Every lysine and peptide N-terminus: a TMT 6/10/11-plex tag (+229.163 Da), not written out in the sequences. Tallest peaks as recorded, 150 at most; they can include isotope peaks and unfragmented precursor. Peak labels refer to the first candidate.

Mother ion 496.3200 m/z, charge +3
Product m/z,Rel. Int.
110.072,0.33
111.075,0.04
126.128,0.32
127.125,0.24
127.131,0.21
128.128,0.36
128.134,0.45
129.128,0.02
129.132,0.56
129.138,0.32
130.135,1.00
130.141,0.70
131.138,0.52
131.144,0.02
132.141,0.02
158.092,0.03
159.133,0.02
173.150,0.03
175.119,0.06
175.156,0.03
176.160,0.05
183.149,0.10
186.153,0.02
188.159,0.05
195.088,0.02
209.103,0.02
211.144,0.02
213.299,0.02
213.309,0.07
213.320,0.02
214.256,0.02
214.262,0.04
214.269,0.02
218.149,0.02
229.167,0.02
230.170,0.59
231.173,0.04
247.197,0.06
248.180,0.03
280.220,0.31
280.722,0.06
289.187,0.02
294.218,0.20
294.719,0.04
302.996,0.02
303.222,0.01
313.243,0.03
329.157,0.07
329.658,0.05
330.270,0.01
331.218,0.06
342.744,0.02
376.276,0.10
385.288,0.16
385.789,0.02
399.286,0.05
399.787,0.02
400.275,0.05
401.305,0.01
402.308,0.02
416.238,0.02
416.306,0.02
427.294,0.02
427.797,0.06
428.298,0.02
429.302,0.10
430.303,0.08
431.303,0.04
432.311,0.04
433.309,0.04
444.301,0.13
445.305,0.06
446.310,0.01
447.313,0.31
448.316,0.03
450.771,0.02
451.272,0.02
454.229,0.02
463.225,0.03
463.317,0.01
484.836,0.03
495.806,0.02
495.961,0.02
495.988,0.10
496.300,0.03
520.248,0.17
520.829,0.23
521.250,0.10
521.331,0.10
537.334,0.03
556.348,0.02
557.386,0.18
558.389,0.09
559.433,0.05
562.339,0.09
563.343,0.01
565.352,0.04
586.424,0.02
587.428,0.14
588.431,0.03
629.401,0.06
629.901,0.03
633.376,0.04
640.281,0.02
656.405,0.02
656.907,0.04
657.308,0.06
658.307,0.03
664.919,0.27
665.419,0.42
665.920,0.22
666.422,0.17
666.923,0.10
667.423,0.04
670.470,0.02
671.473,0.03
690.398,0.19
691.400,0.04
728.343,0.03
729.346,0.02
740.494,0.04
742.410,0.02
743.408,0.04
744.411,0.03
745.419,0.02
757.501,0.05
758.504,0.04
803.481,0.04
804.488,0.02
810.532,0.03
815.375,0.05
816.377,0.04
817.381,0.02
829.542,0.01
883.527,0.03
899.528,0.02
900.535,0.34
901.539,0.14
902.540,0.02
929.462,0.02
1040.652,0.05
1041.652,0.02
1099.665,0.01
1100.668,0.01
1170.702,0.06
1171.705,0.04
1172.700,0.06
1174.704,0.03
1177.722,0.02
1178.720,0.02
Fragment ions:
130.135 reporter ion
130.141 reporter ion
230.170 whole tag
129.132 reporter ion
131.138 reporter ion
128.134 reporter ion
128.128 reporter ion
900.535 y7
126.128 reporter ion
129.138 reporter ion
447.313 y2
127.125 reporter ion
520.829 b6^2
127.131 reporter ion
294.218 b1^2
690.398 y5
901.539 y7 13C
587.428 b1
429.302 y2-H2O
521.331 b6^2 13C
376.276 y1
562.339 y3
427.797 b4^2
399.286 b3^2
559.433 a1
1040.652 b6
691.400 y5 13C
803.481 y6
294.719 b1^2 13C
633.376 y4
231.173 whole tag 13C
588.431 b1 13C
448.316 y2 13C
132.141 reporter ion 13C
454.229 int(PIGAD)
342.744 b2^2
804.488 y6 13C
556.348 b7^2
131.144 reporter ion
1041.652 b6 13C
902.540 y7 13C2
129.128 reporter ion
399.787 b3^2 13C
451.272 y7^2 13C
450.771 y7^2
428.298 b4^2 13C
463.317 b5^2
563.343 y3 13C
Sequences that fit: {"KPIGADAK": "confident, 99%"}
Error: -7.1 ppm | Intensity explained: 59% | Cleavages seen: 7 of 7 | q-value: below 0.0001 | Protein match: Four and a half LIM domains protein 1 (FHL1, A0A9L0R1E1) | Stretches of unproven order: none
Probable second peptide in the scan: TILISAHGNSSR (3+), giving y1 175.119, b2 444.301, y4 463.225, y5 520.248, b3 557.386, y6 657.308, b4 670.470, y7 728.343, b5 757.501, y8 815.375

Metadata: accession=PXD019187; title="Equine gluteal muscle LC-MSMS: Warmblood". The sample derives from Equus caballus. Recorded for this sample: strain: Warmblood; material: gluteus medius muscle; mixed groups: myofibrillar myopathy and control horses in one TMT10 set; extract: RIPA buffer protein extract, tryptic peptides. The protease here was trypsin. The instrument in this experiment was Q Exactive HF.